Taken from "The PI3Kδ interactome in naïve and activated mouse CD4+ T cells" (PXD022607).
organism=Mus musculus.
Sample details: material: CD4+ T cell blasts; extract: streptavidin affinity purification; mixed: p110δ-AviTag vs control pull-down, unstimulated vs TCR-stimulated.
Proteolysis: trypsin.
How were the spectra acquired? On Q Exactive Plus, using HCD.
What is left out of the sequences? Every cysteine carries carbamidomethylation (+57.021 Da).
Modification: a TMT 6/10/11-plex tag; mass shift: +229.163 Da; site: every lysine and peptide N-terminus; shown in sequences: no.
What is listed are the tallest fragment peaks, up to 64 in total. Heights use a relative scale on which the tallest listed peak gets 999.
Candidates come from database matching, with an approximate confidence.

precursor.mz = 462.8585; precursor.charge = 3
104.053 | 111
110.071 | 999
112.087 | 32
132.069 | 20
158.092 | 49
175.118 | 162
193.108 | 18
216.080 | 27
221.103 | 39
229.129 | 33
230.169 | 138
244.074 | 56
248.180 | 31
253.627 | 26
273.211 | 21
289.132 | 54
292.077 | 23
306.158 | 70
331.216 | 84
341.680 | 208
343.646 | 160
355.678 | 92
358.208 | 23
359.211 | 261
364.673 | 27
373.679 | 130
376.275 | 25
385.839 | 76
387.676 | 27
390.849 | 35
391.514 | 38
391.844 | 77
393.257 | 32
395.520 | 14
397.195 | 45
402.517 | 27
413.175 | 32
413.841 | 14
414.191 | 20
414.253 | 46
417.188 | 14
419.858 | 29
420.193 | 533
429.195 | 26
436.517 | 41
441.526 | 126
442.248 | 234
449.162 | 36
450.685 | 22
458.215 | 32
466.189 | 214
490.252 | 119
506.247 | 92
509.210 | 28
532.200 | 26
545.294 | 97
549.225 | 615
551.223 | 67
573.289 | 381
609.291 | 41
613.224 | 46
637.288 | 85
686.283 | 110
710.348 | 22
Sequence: EM[Oxidation]MHM[Oxidation]CMR
Chance of being right: 80%
Other possibilities: EMM[Oxidation]HM[Oxidation]CMR - 15%
Positional isomers that this scan does not fully resolve.
Observed mass: 1385.554 Da
Assignments under the best match:
y1: 175.118
y2: 306.158
y3: 466.189
y4: 613.224
b1: 359.211
b2: 506.247
b3: 637.288
b4 2+: 387.676
y1-NH3: 158.092
y2-NH3: 289.132
y3-NH3: 449.162
y4-CH4SO: 549.225
y5-CH4SO: 686.283
b2-CH4SO: 442.248
b3-CH4SO: 573.289
b4-CH4SO: 710.348
b6-H2O 2+: 532.200
a1: 331.216
a3: 609.291
precursor-CH4SO 3+: 441.526
immonium M: 104.053
immonium H: 110.071
immonium R-NH3: 112.087
cleaved tag: 230.169